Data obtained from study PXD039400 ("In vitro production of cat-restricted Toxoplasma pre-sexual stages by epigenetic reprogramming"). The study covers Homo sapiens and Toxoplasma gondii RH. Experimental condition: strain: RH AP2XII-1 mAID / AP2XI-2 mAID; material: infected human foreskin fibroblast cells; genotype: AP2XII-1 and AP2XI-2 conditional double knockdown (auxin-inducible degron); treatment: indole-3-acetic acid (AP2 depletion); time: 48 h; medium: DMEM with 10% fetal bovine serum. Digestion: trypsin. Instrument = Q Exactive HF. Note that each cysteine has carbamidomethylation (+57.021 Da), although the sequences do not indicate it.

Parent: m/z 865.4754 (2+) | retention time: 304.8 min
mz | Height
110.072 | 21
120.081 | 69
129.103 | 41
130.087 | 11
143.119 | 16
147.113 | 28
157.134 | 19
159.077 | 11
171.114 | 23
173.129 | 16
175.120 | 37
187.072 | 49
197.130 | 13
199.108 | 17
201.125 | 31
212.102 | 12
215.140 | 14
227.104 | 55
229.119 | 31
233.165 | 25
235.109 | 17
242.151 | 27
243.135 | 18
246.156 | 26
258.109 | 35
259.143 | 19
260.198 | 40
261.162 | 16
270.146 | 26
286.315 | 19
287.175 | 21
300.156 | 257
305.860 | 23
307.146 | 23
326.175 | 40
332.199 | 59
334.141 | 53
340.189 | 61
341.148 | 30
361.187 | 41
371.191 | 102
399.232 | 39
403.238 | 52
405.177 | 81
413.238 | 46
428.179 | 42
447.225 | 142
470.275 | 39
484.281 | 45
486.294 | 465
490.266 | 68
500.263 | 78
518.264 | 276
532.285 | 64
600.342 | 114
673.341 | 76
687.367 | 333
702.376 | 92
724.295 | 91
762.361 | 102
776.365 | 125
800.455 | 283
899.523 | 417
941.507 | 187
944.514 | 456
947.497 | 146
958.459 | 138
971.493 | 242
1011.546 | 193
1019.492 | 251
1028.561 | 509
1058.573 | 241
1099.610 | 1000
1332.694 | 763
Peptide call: DALFAIAEVISNPEIK 99%
Modified residues: none
Molecular formula: C79H128N18O25
Monoisotopic mass: 1728.9298 Da
Error: +3.7 ppm
Backbone bonds with an ion: 13 of 15
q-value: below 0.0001
Source protein: Putative GCN1 (BN1205_024090, A0A0F7UX84)
Observed mass: 1728.936 Da
Fragment ions: 120.081 -> imm. F | 129.103 -> y1-H2O | 130.087 -> y1-NH3 | 147.113 -> y1 | 159.077 -> a2 | 173.129 -> internal-IS-CO | 187.072 -> b2 | 199.108 -> internal-PE-CO | 201.125 -> internal-IS | 212.102 -> internal-NP | 215.140 -> internal-EI-CO | 227.104 -> internal-PE | 229.119 -> internal-EV | 233.165 -> internal-LF-CO | 243.135 -> internal-EI | 260.198 -> y2 | 261.162 -> internal-LF | 300.156 -> b3 | 332.199 -> internal-ALF | 340.189 -> internal-PEI | 341.148 -> internal-NPE | 403.238 -> internal-ALFA | 413.238 -> internal-IAEV | 428.179 -> internal-SNPE | 447.225 -> b4 | 486.294 -> y4 | 490.266 -> a5 | 518.264 -> b5 | 600.342 -> y5 | 687.367 -> y6 | 702.376 -> b7 | 800.455 -> y7 | 899.523 -> y8 | 1011.546 -> y9-NH3 | 1028.561 -> y9 | 1099.610 -> y10